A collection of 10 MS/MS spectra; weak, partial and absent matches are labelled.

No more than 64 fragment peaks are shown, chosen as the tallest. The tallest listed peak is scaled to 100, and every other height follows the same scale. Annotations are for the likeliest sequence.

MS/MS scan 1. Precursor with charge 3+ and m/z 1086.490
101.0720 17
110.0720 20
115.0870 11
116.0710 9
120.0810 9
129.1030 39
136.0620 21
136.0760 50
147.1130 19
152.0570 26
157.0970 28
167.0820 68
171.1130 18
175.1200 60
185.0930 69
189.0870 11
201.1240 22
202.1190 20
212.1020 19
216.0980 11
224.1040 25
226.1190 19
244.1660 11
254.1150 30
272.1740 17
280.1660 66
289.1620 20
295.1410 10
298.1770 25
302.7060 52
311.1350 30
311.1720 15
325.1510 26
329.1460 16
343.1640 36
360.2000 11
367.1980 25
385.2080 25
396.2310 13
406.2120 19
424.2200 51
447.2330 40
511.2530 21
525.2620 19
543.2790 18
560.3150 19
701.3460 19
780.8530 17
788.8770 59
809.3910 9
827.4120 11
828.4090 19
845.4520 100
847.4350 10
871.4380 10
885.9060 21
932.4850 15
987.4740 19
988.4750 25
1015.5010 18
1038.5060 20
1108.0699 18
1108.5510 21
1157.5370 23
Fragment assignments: 175.1200 is y1 | 289.1620 is y2 | 360.2000 is y3 | 447.2330 is y4 | 560.3150 is y5 | 845.4520 is y8 | 932.4850 is y9 | 329.1460 is b4 | 780.8530 is y15-98(2+) | 885.9060 is y17-98(2+) | 224.1040 is b3-18 | 311.1350 is b4-18 | 424.2200 is b5-18 | 511.2530 is b6-18 | 280.1660 is internal-PSL-18 | 298.1770 is internal-PSL | 343.1640 is internal-PSSA | 385.2080 is internal-SPSL | 543.2790 is internal-PSSAIS | 101.0720 is immonium Q | 110.0720 is immonium H
Match: GSPSLSTSQPSSAISPLS[Phospho]PS[Phospho]GHTSPSTLSANR isolated at M+2
Estimated probability: 0.40
Runners-up: GSPSLSTSQPSSAISPLS[Phospho]PSGHT[Phospho]SPSTLSANR isolated at M+2, 0.20; GSPSLSTSQPSSAISPLSPS[Phospho]GHT[Phospho]SPSTLSANR isolated at M+2, 0.10; GSPSLSTSQPSSAISPLS[Phospho]PSGHTS[Phospho]PSTLSANR isolated at M+2, 0.05; another sequence or form, 0.25
These differ only in where the modification sits.
Observed mass: 3256.448 Da (M+2 peak)

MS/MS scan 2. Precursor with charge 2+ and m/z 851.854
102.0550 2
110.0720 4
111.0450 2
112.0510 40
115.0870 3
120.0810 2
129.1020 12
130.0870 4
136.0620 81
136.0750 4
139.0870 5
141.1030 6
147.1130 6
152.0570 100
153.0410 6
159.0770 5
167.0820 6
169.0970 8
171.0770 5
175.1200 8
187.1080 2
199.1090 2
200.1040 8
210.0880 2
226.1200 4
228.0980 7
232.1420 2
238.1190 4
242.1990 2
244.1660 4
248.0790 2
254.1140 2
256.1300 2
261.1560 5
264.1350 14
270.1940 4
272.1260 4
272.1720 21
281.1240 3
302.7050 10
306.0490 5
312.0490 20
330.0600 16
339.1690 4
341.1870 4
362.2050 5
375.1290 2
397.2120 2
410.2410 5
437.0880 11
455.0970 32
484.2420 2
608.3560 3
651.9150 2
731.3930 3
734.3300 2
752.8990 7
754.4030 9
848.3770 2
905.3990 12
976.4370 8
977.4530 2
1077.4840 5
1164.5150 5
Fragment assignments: 147.1130 is y1 | 397.2120 is y3 | 484.2420 is y4 | 734.3300 is y6 | 848.3770 is y8 | 905.3990 is y9 | 976.4370 is y10 | 1077.4840 is y11 | 1164.5150 is y12 | 129.1020 is y1-18 | 130.0870 is y1-17 | 171.0770 is b2-18 | 272.1260 is b3-98 | 136.0750 is immonium Y
Match: TST[Phospho]PASTAGGGSYSSYK isolated at M+1
Estimated probability: 0.50
Runners-up: TS[Phospho]TPASTAGGGSYSSYK isolated at M+1, 0.35; T[Phospho]STPASTAGGGSYSSYK isolated at M+1, 0.05
These differ only in where the modification sits.
Taxon: Neurospora crassa
Observed mass: 1701.693 Da (M+1 peak)

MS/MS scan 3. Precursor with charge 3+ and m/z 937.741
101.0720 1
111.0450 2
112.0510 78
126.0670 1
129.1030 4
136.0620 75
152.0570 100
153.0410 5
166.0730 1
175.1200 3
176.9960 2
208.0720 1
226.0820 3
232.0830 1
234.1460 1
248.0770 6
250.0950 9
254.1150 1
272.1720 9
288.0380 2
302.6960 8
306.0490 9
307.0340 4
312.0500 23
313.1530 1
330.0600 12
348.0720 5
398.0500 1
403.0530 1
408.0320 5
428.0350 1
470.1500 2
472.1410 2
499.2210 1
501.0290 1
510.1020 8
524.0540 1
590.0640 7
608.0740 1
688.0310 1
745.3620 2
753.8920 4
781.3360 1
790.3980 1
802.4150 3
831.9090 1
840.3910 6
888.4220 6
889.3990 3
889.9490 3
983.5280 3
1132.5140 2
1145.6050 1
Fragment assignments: 175.1200 is y1 | 272.1720 is y2 | 1132.5140 is y11 | 745.3620 is b8 | 499.2210 is b5-17 | 101.0720 is a1
Match: QTSQAAASNPTS[Phospho]PSQAASGQDGNNSTPR isolated at M+1
Estimated probability: 0.20
Runners-up: QTSQAAAS[Phospho]NPTSPSQAASGQDGNNSTPR isolated at M+1, 0.10; another sequence or form, 0.70
These differ only in where the modification sits.
Observed mass: 2810.201 Da (M+1 peak)

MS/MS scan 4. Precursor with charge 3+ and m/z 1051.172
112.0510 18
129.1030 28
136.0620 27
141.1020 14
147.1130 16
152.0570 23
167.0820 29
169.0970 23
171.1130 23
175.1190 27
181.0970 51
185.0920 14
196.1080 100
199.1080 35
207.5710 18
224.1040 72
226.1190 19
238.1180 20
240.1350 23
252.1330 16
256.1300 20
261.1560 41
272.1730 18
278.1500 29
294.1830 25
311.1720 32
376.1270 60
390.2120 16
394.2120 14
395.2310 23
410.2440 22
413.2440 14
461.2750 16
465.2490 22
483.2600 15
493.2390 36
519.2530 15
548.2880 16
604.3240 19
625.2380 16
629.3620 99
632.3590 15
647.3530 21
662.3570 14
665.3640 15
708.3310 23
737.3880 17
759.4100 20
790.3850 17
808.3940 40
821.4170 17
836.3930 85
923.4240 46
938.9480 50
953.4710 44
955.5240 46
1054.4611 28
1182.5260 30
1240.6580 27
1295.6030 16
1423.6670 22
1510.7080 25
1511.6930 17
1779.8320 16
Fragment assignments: 147.1130 is y1 | 261.1560 is y2 | 461.2750 is y4 | 629.3620 is y6 | 955.5240 is y9 | 1240.6580 is y12 | 808.3940 is y15(2+) | 129.1030 is y1-18 | 662.3570 is y13-98(2+) | 759.4100 is y15-98(2+)
Match: ST[Phospho]PTLTTAPAAAVTTAPPT[Phospho]PSTPTQPASLNK isolated at M+1
Estimated probability: 0.30
Runners-up: STPTLT[Phospho]TAPAAAVTTAPPT[Phospho]PSTPTQPASLNK isolated at M+1, 0.15; S[Phospho]TPTLTTAPAAAVTTAPPT[Phospho]PSTPTQPASLNK isolated at M+1, 0.15; STPT[Phospho]LTTAPAAAVTTAPPT[Phospho]PSTPTQPASLNK isolated at M+1, 0.10; another sequence or form, 0.30
These differ only in where the modification sits.
Observed mass: 3150.494 Da (M+1 peak)

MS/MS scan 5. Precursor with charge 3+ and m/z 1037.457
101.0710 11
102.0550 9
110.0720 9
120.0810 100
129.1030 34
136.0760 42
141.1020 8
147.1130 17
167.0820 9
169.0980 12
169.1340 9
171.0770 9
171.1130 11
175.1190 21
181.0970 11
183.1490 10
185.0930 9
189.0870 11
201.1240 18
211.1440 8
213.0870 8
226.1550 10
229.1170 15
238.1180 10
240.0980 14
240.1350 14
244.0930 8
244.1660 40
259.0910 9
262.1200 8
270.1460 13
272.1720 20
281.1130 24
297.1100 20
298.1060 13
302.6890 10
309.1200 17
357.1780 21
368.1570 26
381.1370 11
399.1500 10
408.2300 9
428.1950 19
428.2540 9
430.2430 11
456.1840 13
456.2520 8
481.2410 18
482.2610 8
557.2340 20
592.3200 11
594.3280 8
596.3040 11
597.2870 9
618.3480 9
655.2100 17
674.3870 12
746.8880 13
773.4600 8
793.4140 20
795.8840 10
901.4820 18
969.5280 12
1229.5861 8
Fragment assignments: 147.1130 is y1 | 674.3870 is y5 | 773.4600 is y6 | 189.0870 is b2 | 129.1030 is y1-18 | 1229.5861 is y22-98(2+) | 171.0770 is b2-18 | 270.1460 is b3-18 | 357.1780 is b4-98 | 456.2520 is b5-98 | 101.0710 is immonium Q | 102.0550 is immonium E | 120.0810 is immonium F
Match: TSVS[Phospho]VGT[Phospho]PVADQFADEEAEDQVEELRK isolated at M+1
Estimated probability: 0.40
Runners-up: TS[Phospho]VSVGT[Phospho]PVADQFADEEAEDQVEELRK isolated at M+1, 0.10; T[Phospho]SVSVGT[Phospho]PVADQFADEEAEDQVEELRK isolated at M+1, 0.05; another sequence or form, 0.45
These differ only in where the modification sits.
Observed mass: 3109.349 Da (M+1 peak)

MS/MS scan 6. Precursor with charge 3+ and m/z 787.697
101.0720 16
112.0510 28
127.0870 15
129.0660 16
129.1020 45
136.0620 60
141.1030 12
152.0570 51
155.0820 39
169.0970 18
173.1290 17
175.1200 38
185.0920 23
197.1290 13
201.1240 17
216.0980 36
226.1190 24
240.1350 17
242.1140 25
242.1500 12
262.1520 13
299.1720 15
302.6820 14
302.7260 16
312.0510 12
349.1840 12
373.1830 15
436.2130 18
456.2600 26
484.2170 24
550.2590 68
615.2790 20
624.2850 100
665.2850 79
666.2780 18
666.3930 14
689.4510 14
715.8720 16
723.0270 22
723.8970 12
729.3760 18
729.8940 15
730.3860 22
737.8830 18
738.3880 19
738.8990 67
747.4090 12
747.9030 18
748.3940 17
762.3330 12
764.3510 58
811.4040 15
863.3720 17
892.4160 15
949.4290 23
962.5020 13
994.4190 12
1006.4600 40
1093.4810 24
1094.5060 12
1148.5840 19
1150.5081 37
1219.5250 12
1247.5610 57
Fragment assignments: 175.1200 is y1 | 262.1520 is y2 | 349.1840 is y3 | 436.2130 is y4 | 550.2590 is y5 | 665.2850 is y6 | 764.3510 is y7 | 892.4160 is y8 | 949.4290 is y9 | 1006.4600 is y10 | 1093.4810 is y11 | 1150.5081 is y12 | 1247.5610 is y13 | 624.2850 is y13(2+) | 216.0980 is b2 | 615.2790 is y13-18(2+) | 242.1140 is internal-PGS | 484.2170 is internal-PGSGGQ | 101.0720 is immonium Q
Match: TNSSKLS[Phospho]LTTPGSGGQVDNSSSR isolated at M+1
Estimated probability: 0.35
Runners-up: TNSS[Phospho]KLSLTTPGSGGQVDNSSSR isolated at M+1, 0.25; TNS[Phospho]SKLSLTTPGSGGQVDNSSSR isolated at M+1, 0.25
These differ only in where the modification sits.
Taxon: Neurospora crassa
Observed mass: 2360.069 Da (M+1 peak)

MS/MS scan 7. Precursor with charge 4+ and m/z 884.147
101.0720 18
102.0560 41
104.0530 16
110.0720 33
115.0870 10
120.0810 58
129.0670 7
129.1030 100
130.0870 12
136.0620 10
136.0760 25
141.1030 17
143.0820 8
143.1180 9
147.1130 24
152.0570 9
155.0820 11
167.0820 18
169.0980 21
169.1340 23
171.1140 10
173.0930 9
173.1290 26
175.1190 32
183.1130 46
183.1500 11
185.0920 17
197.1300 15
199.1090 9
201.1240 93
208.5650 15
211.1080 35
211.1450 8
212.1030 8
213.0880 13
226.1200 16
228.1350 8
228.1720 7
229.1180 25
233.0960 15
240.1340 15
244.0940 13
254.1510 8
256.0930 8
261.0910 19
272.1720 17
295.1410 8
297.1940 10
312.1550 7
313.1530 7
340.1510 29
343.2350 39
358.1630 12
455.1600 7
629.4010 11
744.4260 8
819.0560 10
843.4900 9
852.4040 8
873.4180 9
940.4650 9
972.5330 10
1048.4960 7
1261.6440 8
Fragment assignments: 147.1130 is y1 | 343.2350 is y3 | 629.4010 is y6 | 744.4260 is y7 | 843.4900 is y8 | 972.5330 is y9 | 1261.6440 is y12 | 229.1180 is b2 | 358.1630 is b3 | 129.1030 is y1-18 | 130.0870 is y1-17 | 228.1720 is y2-18 | 852.4040 is y16-17(2+) | 211.1080 is b2-18 | 340.1510 is b3-18 | 102.0560 is a1 | 201.1240 is a2 | 297.1940 is internal-AKP | 104.0530 is immonium M
Match: EVEMET[Phospho]VNEDEVKEATKDDSAMEVDSAKPVK isolated at M+1
Estimated probability: 0.70
Runners-up: EVEMETVNEDEVKEAT[Phospho]KDDSAMEVDSAKPVK isolated at M+1, 0.15; another sequence or form, 0.15
These differ only in where the modification sits.
Taxon: Neurospora crassa
Observed mass: 3532.559 Da (M+1 peak)

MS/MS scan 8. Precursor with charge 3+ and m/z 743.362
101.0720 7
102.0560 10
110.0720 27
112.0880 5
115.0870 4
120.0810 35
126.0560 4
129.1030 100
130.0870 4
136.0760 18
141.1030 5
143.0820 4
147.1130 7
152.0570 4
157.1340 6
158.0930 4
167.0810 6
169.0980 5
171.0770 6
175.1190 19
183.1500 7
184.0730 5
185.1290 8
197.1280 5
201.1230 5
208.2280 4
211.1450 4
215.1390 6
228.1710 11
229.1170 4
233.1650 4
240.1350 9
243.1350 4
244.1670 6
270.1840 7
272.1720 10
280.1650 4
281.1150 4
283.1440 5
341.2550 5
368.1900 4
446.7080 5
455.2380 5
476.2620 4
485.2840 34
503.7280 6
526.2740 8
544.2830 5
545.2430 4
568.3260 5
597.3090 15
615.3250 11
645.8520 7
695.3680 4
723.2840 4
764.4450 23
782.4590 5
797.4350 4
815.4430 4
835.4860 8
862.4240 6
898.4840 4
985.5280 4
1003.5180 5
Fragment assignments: 175.1190 is y1 | 485.2840 is y5 | 862.4240 is y8 | 228.1710 is b2 | 341.2550 is b3 | 158.0930 is y1-17 | 568.3260 is y6-98 | 764.4450 is y8-98 | 835.4860 is y9-98 | 211.1450 is b2-17 | 240.1350 is internal-PAA | 101.0720 is immonium Q | 102.0560 is immonium E | 110.0720 is immonium H | 112.0880 is immonium R-17
Match: VKLEEDVQESHAPVT[Phospho]PAAAR isolated at M+1
Estimated probability: 0.85
Runners-up: another sequence or form, 0.15
PTMs: phosphorylation on T15
Explained intensity: 30%
Taxon: Neurospora crassa
Observed mass: 2227.064 Da (M+1 peak)

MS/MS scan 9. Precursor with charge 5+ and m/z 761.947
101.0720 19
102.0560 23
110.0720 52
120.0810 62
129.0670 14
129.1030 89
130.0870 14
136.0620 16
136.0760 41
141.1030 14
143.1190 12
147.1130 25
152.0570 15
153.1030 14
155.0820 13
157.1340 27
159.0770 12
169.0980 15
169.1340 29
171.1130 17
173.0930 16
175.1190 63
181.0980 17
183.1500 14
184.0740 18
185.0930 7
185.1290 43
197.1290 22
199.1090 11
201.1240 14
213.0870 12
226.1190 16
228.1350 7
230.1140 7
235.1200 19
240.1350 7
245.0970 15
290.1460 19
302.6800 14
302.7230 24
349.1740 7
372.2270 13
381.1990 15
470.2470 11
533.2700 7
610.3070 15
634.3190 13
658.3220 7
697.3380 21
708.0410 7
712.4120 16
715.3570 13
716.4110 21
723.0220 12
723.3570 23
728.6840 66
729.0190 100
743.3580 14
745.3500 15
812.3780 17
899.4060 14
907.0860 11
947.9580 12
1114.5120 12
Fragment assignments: 175.1190 is y1 | 470.2470 is y4 | 181.0980 is y5(3+) | 185.1290 is b2 | 381.1990 is y3-18 | 610.3070 is y6-98 | 697.3380 is y7-98 | 349.1740 is y7-98(2+) | 812.3780 is y8-98 | 899.4060 is y9-98 | 157.1340 is a2 | 226.1190 is internal-PAG | 101.0720 is immonium Q | 102.0560 is immonium E | 110.0720 is immonium H | 136.0760 is immonium Y
Match: LATPM[Oxidation]GSTTIPHEQPAGRPGAQGYSASGASDSS[Phospho]AAHSR isolated at M+1
Estimated probability: 0.40
Runners-up: LATPM[Oxidation]GSTTIPHEQPAGRPGAQGYSASGASDS[Phospho]SAAHSR isolated at M+1, 0.10; LATPM[Oxidation]GSTTIPHEQPAGRPGAQGYSASGASDSSAAHS[Phospho]R isolated at M+1, 0.05; another sequence or form, 0.45
These differ only in where the modification sits.
Observed mass: 3804.699 Da (M+1 peak)

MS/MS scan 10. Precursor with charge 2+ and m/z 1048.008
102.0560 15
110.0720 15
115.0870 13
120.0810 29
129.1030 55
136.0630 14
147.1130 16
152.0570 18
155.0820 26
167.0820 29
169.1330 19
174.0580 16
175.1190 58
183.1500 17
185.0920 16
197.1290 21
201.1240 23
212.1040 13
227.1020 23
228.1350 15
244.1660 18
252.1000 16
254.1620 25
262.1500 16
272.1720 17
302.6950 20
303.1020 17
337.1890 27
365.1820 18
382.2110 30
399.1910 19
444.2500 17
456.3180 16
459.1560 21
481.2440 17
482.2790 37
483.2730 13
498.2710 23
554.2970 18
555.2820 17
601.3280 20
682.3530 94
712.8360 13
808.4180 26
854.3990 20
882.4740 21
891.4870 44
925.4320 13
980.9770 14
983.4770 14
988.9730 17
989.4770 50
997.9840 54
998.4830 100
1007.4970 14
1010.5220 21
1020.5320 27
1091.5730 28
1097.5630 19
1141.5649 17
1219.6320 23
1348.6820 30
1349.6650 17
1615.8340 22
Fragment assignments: 175.1190 is y1 | 262.1500 is y2 | 891.4870 is y9 | 1020.5320 is y10 | 1091.5730 is y11 | 1219.6320 is y12 | 1348.6820 is y13 | 1615.8340 is y16 | 808.4180 is y16(2+) | 382.2110 is b4-98 | 102.0560 is immonium E
Match: KSPS[Phospho]PGIEQAEGSASTLLSR
Estimated probability: 0.60
Runners-up: KS[Phospho]PSPGIEQAEGSASTLLSR, 0.30
These differ only in where the modification sits.
Taxon: Neurospora crassa
Observed mass: 2094.001 Da

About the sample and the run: The analysed material came from Neurospora crassa. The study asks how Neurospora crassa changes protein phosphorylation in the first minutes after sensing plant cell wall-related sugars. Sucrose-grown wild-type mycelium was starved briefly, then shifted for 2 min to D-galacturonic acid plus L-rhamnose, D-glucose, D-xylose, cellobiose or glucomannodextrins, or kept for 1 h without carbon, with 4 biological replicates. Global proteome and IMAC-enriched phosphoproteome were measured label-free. The digesting enzyme was trypsin. Acquisition instrument: Q Exactive.